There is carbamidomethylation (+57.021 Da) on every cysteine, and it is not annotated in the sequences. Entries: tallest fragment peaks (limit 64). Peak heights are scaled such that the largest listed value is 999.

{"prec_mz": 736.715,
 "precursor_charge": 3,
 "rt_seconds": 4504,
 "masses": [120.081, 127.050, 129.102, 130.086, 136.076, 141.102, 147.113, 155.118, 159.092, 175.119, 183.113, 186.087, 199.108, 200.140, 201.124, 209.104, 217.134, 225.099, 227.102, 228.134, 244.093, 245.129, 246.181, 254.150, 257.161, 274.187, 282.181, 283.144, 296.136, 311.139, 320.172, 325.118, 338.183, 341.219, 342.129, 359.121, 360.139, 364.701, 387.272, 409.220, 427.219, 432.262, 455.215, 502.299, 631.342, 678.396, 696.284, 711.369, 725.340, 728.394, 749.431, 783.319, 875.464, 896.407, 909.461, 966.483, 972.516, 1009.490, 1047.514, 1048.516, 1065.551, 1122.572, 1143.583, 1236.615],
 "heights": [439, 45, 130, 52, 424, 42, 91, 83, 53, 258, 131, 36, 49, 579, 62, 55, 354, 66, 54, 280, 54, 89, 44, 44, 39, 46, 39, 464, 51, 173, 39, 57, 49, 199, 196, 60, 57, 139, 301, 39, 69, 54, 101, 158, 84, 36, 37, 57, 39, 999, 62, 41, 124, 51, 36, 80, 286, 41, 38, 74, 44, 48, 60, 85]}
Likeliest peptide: NLILSHACGVGNPFPEDIVR [99%]
Elemental formula: C97H154N28O29S
Calculated mass: 2207.1157 Da
Matched intensity: 72%
Taxon: Treponema denticola
Ion assignments: [(175.119, "y1"), (274.187, "y2"), (387.272, "y3"), (502.299, "y4"), (631.342, "y5"), (728.394, "y6"), (364.701, "y6 2+"), (875.464, "y7"), (972.516, "y8"), (1143.583, "y10"), (228.134, "b2"), (341.219, "b3"), (678.396, "b6"), (749.431, "b7"), (909.461, "b8"), (966.483, "b9"), (1065.551, "b10"), (1122.572, "b11"), (1236.615, "b12"), (257.161, "y2-NH3"), (711.369, "y6-NH3"), (1048.516, "b10-NH3"), (200.140, "a2"), (183.113, "internal-LS-H2O"), (199.108, "internal-PE-CO"), (201.124, "internal-LS"), (209.104, "internal-HA"), (217.134, "internal-PF-CO"), (225.099, "internal-SH"), (227.102, "internal-PE"), (245.129, "internal-PF"), (296.136, "internal-SHA"), (320.172, "internal-LSH-H2O"), (338.183, "internal-LSH"), (342.129, "internal-PED"), (409.220, "internal-LSHA"), (455.215, "internal-PEDI"), (120.081, "imm. F")]

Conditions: The sample derives from Treponema denticola ATCC 35405. Conditions of this sample: strain: ATCC 35405. For digestion, trypsin was used. Fragmentation was carried out by HCD, with Q Exactive as the instrument.